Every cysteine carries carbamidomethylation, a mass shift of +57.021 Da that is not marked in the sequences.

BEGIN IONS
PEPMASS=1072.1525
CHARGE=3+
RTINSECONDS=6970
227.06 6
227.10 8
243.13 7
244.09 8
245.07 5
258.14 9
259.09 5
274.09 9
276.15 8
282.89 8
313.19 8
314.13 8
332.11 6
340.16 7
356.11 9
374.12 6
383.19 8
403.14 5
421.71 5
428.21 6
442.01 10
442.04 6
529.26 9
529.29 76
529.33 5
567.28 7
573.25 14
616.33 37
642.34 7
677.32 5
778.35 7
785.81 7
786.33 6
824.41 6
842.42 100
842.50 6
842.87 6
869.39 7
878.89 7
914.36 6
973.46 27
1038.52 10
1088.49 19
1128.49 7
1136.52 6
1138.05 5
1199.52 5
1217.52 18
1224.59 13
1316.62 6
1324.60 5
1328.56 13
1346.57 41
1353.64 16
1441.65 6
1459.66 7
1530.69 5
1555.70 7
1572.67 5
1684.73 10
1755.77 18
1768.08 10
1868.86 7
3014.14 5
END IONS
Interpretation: ALQDTISTHAWESDEAIEEDMPESPGVEK
Probability correct: 99%
Modifications: none; Calculated monoisotopic mass: 3213.4296 Da; Precursor mass error: +1.9 ppm; Matched intensity: 81%; Backbone bonds with an ion: 18 of 28; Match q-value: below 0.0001; Species: Sparus aurata
Identified fragments: internal-DE-H2O 227.06, internal-PE 227.10, internal-IE 243.13, internal-QD 244.09, internal-DE 245.07, y2-H2O 258.14, internal-EE 259.09, y2 276.15, b3 313.19, internal-PES 314.13, internal-ESD 332.11, internal-EED-H2O 356.11, internal-EED 374.12, internal-PGVE 383.19, internal-SDEA 403.14, y8++ 421.71, b4 428.21, b5 529.26, y5 529.29, internal-PESPGV 567.28, y6 616.33, b6 642.34, b12++ 677.32, b14++ 778.35, y8-H2O 824.41, y8 842.42, b15++ 842.87, b16-H2O++ 869.39, y9 973.46, b10 1038.52, y10 1088.49, y11-H2O 1199.52, y11 1217.52, b11 1224.59, y12-H2O 1328.56, y12 1346.57, b12 1353.64, y13-H2O 1441.65, y13 1459.66, y14 1530.69, b14 1555.70, b15 1684.73, b16 1755.77, b17 1868.86

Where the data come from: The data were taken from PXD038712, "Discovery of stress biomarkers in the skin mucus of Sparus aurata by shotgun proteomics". Organism(s): Sparus aurata. Experimental condition: material: skin mucus; treatment: hypoxia. For digestion, trypsin was used. Data acquired on Q Exactive.